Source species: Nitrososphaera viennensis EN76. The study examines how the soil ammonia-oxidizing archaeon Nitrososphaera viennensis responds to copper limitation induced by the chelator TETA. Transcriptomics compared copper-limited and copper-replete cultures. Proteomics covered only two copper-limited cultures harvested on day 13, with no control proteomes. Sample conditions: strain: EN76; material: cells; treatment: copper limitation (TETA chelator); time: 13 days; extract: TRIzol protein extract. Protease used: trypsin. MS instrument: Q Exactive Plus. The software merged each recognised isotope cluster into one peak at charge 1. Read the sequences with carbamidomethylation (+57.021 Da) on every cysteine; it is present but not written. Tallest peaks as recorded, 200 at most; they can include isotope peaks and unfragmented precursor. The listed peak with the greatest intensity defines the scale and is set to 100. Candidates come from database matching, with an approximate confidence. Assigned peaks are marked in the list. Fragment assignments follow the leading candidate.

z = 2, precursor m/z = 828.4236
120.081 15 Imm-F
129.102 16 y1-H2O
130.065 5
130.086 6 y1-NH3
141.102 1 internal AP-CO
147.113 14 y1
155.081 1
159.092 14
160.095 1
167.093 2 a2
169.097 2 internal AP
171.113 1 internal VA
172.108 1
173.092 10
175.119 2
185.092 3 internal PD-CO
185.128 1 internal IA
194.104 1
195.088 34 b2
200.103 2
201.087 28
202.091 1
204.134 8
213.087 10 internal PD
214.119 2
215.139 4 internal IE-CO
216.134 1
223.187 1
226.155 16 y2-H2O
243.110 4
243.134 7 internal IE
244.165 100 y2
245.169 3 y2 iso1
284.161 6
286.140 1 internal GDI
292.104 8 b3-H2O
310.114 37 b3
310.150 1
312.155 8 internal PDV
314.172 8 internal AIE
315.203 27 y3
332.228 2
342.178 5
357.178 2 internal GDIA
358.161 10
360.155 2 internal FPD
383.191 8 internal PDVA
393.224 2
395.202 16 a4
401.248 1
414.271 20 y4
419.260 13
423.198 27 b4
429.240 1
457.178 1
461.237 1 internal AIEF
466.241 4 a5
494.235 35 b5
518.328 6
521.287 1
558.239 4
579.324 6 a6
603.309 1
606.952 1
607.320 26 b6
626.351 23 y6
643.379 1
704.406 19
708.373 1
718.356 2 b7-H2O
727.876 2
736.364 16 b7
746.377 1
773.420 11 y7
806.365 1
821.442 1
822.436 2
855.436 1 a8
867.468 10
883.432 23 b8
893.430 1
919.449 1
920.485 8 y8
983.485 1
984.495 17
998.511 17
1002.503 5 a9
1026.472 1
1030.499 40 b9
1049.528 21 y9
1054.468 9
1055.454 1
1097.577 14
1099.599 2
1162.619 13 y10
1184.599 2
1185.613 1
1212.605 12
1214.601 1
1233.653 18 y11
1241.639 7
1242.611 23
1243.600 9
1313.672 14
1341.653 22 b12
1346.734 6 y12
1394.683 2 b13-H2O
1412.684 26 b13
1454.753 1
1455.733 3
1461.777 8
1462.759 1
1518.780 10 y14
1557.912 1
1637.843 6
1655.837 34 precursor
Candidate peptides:
  HGDIAIEFFPDVAPK (confident)
PTMs: none
Formula: C78H114N18O22
Calculated monoisotopic mass: 1654.8355 Da
Error: -1.7 ppm
Matched intensity: 70%
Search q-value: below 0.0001
Protein match: peptidylprolyl isomerase (NVIE_002170, A0A060HGF4)
Species: Nitrososphaera viennensis
Neutral mass: 1654.833 Da
Order taken from the database: P10-D11